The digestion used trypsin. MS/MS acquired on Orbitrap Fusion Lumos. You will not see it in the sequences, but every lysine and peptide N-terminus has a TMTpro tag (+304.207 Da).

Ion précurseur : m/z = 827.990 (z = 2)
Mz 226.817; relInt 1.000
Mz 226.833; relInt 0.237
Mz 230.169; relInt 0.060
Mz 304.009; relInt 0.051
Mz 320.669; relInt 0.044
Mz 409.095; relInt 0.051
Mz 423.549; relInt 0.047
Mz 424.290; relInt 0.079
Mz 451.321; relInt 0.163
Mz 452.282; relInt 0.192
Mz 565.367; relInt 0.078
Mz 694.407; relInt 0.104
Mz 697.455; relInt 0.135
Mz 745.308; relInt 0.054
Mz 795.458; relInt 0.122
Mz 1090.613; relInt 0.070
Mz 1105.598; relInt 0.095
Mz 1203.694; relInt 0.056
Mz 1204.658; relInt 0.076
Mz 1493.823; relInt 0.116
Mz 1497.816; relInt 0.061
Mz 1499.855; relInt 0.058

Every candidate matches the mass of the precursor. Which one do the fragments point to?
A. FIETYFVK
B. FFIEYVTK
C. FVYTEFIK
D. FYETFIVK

Answer: A
Matched ions (b and y): 10 for A, 4 for B, 4 for C and 5 for D.

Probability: 0.99
Labelled peaks: [(452.282, "b1"), (451.321, "y1"), (697.455, "y3"), (795.458, "b4"), (694.407, "b3"), (1105.598, "b6"), (424.290, "a1"), (565.367, "b2"), (1204.658, "b7"), (1090.613, "y6"), (1203.694, "y7")]